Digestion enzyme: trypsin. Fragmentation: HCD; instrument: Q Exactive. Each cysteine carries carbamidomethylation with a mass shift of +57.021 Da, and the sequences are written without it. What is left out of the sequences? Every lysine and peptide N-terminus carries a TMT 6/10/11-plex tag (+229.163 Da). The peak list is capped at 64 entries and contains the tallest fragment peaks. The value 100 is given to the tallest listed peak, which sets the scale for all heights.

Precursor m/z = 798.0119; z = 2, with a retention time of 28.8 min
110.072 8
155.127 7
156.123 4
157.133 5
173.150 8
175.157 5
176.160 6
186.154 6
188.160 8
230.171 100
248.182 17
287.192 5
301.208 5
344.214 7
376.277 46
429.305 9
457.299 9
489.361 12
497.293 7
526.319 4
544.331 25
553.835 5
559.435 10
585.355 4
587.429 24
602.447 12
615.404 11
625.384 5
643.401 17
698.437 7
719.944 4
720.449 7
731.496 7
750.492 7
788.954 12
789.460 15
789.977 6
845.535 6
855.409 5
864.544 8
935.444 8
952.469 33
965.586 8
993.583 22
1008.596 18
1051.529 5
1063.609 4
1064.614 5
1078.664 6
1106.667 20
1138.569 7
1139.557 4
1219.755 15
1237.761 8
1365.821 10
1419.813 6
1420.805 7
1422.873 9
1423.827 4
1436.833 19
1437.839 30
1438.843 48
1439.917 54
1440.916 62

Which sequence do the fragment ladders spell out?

Converting the precursor at m/z 798.0119 (2+) to neutral mass gives 1594.009 Da.

y ladder, starting at 19.018 for water plus a proton, read from the C-terminus:
y1 376.277: +357.259 = K(+229.16)
y2 489.361: +113.084 = L/I
y3 602.447: +113.086 = L/I
y4 731.496: +129.049 = E
y5 845.535: +114.039 = N
y6 1008.596: +163.061 = Y
From the last y ion up to MH+: 586.42 = K(+229.16) with the terminal +229.16

b fragments, read from the N-terminus, starting with one proton (1.007):
b1 587.429: +586.422 = K(+229.16) with the terminal +229.16
b2 750.492: +163.063 = Y
b3 864.544: +114.052 = N
b4 993.583: +129.039 = E
b5 1106.667: +113.084 = L/I
b6 1219.755: +113.088 = L/I
Remaining mass between the last b ion and MH+ - H2O: 357.25 = K(+229.16)

The peptide in the match is KYNELLK, at 1594.006 Da by calculation. The mass differences alone cannot distinguish L from I.

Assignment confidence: high, 90%
Could also be: KYENILK (very low, 5%)
Fragment matches, taking the likeliest candidate:
cleaved tag	230.171
y1	376.277
y2	489.361
b4++	497.293
b5++	553.835
a1	559.435
b1	587.429
y3	602.447
y4	731.496
b2	750.492
y5	845.535
b3	864.544
a4	965.586
b4	993.583
y6	1008.596
a5	1078.664
b5	1106.667
b6	1219.755